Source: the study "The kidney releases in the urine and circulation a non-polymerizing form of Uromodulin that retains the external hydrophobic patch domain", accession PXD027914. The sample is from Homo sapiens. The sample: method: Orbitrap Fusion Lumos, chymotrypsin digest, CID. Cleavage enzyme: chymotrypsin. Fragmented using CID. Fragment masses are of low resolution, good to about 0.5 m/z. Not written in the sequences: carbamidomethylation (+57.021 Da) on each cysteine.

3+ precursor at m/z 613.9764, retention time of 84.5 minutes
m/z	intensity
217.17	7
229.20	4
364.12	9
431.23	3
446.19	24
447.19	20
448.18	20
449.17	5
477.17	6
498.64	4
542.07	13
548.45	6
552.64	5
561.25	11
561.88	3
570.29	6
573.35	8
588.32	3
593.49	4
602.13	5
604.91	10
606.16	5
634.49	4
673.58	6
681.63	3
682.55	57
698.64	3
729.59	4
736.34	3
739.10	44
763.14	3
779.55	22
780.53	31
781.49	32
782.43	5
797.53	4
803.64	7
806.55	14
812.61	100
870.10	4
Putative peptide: TDFLEIRDGGYEKSPL
Match probability: 0.99
PTMs: none; Molecular formula: C82H126N20O28; Precursor mass error: +1.3 ppm; Bonds covered: 10 of 15; Source protein: Cubilin (CUBN, O60494); Location: 1104-1119; Residues whose order the peaks leave open: R7-G10, E12-K13, P15-L16
Fragment ions:
217.17,b2+
229.20,y2+
364.12,b3+
477.17,b4+
542.07,y14+++
561.25,y10++
573.35,y5+
588.32,b5-H2O+
606.16,b5+
634.49,b11++
682.55,y12++
736.34,y6+
739.10,y13++
763.14,b13++
806.55,b14++
812.61,y14++
870.10,y15++